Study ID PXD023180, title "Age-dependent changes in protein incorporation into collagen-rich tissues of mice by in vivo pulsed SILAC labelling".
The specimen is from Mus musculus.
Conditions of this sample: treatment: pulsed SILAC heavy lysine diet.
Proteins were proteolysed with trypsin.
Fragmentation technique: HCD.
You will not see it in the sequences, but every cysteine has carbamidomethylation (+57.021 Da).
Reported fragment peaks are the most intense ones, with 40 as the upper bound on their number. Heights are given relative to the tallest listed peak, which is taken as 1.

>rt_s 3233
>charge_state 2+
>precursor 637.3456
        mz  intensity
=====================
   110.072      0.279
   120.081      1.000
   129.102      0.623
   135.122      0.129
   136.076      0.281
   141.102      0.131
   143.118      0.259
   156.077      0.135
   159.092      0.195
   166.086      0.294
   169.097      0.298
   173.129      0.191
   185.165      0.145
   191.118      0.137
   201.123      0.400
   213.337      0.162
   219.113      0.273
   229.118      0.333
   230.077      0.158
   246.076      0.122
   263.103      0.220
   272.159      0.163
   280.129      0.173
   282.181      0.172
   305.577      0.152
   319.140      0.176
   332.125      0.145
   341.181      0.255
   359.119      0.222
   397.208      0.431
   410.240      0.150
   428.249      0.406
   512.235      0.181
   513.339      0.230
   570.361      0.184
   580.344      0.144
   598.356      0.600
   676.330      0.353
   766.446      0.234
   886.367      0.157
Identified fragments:
y1 +F 166.086
y2 +N 280.129
y6 676.330
b4 428.249
b6 +GI 598.356
b8 +PA 766.446
y2-NH3 263.103
b3-NH3 282.181
b4-H2O 410.240
b6-H2O 580.344
a2 143.118
a6 570.361
internal EGIP 397.208
immonium F 120.081
Peptide: GLKEGIPALDNF, medium